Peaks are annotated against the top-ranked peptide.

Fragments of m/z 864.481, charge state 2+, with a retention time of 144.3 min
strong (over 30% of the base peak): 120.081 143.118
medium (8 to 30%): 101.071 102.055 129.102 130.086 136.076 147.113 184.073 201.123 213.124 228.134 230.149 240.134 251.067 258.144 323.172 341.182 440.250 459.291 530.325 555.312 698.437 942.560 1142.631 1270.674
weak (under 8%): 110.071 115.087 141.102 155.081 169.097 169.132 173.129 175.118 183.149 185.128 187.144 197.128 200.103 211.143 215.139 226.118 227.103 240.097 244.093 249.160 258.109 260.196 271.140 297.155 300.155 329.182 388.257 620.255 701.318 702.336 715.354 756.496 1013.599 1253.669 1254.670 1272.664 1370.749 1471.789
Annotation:
143.118: a1
341.182: b3-H2O
129.102: y1-H2O
240.134: b2-H2O
147.113: y1
530.325: y5
101.071: Imm-Q
201.123: int. TV
130.086: y1-NH3
102.055: Imm-E
258.144: b2
942.560: y9
459.291: y4
228.134: int. VQ
1142.631: y11
230.149: a2
440.250: b4-H2O
240.097: int. QE-H2O
329.182: int. TVQ
185.128: int. IA
173.129: int. TV-CO
1254.670: y12-NH3 isotope
258.109: int. QE
200.103: int. AQ
260.196: y2
715.354: b6
1013.599: y10
300.155: int. ADL
1253.669: y12-NH3
388.257: y3
756.496: y7
271.140: int. AAQ
Sequences that fit:
  [+57.0215]-ISTVQEAADLIAAQIK, probability 70%
  other, probability 30%
Observed mass: 1726.947 Da

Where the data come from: This one is from Chlorella vulgaris. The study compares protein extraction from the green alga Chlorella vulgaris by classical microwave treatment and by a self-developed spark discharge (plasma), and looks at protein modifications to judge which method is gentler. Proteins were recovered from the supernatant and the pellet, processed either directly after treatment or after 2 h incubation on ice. Recorded for this sample: material: whole cells; treatment: spark discharge; extract: pellet; time: directly processed. Protease used: trypsin. The measurements used Q Exactive as the mass spectrometer and HCD for fragmentation.